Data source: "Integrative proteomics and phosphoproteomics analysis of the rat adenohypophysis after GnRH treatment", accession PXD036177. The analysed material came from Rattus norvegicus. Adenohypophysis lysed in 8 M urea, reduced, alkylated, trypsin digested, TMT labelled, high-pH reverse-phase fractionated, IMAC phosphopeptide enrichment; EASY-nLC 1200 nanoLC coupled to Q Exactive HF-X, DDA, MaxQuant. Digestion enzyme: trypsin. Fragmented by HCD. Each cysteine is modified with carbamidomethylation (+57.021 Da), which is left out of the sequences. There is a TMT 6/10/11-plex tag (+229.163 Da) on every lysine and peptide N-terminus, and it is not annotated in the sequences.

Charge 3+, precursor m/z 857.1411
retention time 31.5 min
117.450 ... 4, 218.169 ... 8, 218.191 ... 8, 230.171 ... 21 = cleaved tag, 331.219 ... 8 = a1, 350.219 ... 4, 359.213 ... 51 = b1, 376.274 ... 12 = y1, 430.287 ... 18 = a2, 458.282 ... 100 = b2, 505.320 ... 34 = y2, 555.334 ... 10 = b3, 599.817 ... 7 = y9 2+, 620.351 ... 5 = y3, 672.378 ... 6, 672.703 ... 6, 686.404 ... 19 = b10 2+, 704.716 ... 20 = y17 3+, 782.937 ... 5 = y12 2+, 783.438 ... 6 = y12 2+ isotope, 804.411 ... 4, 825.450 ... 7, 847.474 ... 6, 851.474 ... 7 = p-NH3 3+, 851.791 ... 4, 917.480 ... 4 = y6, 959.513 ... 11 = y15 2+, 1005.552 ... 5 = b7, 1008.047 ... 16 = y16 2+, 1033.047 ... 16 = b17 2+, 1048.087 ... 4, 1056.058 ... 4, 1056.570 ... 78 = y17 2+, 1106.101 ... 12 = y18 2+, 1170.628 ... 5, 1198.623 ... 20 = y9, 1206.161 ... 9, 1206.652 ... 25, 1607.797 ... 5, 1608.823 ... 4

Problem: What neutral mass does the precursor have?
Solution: 2568.401 Da, calculated as (m/z − 1.00728) × 3.

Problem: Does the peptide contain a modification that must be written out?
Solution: The answer is no.

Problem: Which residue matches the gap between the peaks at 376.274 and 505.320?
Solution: The gap equals 129.046 and corresponds to glutamate (E), which has a residue mass of 129.043.

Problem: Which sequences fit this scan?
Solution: EVPPPQQPLRPPSPAEDEK (99%)